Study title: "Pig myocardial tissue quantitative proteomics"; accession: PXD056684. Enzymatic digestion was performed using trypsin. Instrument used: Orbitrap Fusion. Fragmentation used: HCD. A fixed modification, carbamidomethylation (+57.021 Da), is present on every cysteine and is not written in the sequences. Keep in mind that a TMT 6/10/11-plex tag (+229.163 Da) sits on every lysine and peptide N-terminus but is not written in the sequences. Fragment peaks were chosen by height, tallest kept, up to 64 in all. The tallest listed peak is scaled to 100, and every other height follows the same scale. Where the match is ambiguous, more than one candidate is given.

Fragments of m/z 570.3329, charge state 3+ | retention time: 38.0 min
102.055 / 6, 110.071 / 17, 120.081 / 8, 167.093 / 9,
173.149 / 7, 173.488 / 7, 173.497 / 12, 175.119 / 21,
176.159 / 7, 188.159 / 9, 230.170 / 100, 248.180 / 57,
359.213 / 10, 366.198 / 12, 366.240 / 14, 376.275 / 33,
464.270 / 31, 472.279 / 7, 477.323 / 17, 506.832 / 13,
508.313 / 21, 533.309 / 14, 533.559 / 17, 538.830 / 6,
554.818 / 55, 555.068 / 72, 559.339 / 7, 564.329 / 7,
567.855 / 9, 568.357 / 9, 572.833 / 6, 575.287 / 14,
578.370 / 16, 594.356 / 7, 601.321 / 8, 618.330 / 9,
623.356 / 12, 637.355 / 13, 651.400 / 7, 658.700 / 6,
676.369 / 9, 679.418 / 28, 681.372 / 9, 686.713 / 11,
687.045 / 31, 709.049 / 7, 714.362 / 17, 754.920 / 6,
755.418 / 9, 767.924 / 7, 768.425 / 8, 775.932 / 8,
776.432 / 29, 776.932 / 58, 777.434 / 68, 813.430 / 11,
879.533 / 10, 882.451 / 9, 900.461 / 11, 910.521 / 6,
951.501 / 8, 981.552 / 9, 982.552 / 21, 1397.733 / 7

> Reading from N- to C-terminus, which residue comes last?
Lysine (K).

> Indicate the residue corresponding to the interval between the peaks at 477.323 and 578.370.
gap=101.047; residue=threonine (T); residue mass=101.048

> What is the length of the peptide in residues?
Residues: 11.

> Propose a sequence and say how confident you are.
ETDRVSITTTK
Match confidence: 99%

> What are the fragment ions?
  102.06 imm E
  230.17 tag ion
  359.21 b1
  366.20 b4(2+)
  376.28 y1
  477.32 y2
  559.34 y8-NH3(2+)
  564.33 precursor-H2O(3+)
  567.86 y8(2+)
  568.36 y8(2+) iso1
  575.29 b3
  578.37 y3
  679.42 y4
  714.36 b4-NH3
  813.43 b5-NH3
  879.53 y6
  900.46 b6-NH3

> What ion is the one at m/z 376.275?
The peak at m/z 376.275 belongs to y1, i.e. the last residue (K), charge 1+.